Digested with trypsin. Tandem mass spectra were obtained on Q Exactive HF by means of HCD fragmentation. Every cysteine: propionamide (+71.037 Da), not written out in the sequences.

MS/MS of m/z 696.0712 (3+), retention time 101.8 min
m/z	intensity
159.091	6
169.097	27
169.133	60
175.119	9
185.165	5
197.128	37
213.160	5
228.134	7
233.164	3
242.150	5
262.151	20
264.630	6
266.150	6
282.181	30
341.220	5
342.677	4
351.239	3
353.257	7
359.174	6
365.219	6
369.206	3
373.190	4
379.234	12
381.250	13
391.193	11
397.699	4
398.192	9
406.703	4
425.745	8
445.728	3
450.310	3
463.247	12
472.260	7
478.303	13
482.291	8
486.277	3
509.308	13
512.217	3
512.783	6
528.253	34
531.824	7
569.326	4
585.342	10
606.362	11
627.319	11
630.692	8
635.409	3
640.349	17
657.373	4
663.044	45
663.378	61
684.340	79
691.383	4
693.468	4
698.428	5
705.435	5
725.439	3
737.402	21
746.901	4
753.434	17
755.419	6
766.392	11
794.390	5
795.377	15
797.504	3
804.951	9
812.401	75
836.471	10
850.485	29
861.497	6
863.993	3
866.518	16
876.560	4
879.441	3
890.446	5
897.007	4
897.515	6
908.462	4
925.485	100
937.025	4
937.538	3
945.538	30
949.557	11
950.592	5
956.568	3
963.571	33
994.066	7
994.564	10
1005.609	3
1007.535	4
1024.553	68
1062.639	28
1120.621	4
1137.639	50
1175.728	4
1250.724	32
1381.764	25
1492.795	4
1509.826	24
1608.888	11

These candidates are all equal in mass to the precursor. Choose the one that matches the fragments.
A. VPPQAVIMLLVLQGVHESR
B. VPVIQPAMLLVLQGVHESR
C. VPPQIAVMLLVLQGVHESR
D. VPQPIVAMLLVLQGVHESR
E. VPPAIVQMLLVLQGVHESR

E. Matched b and y ions stand at 27 for A, 26 for B, 28 for C, 26 for D and 34 for E.

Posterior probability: 99%
Ion assignments:
175.119  y1 +R
262.151  y2 +S
391.193  y3 +E
528.253  y4 +H
264.630  y4++
627.319  y5 +V
684.340  y6 +G
342.677  y6++
812.401  y7 +Q
406.703  y7++
925.485  y8 +L
463.247  y8++
1024.553  y9 +V
512.783  y9++
1137.639  y10 +L
569.326  y10++
1250.724  y11 +L
1381.764  y12 +M
691.383  y12++
1509.826  y13 +Q
755.419  y13++
1608.888  y14 +V
804.951  y14++
861.497  y15++ +I
897.007  y16++ +A
945.538  y17++ +P
630.692  y17+++
994.066  y18++ +P
663.044  y18+++
197.128  b2 +VP
365.219  b4 +PA
478.303  b5 +I
705.435  b7 +VQ
836.471  b8 +M
949.557  b9 +L
1062.639  b10 +L
794.390  y7-H2O
795.377  y7-NH3
397.699  y7-H2O++
398.192  y7-NH3++
908.462  y8-NH3
1007.535  y9-NH3
1120.621  y10-NH3
1492.795  y13-NH3
746.901  y13-NH3++
937.025  y17-NH3++
169.133  a2
450.310  a5
169.097  internal PA
185.165  internal IV-CO
213.160  internal IV
228.134  internal VQ
242.150  internal LQ
266.150  internal PPA
282.181  internal PAI
341.220  internal IVQ
359.174  internal VQM
373.190  internal QML
379.234  internal PPAI
381.250  internal PAIV
472.260  internal IVQM
486.277  internal QMLL
509.308  internal PAIVQ
606.362  internal PPAIVQ
640.349  internal PAIVQM
663.378  y18+++ iso1
897.515  y16++ iso1
994.564  y18++ iso1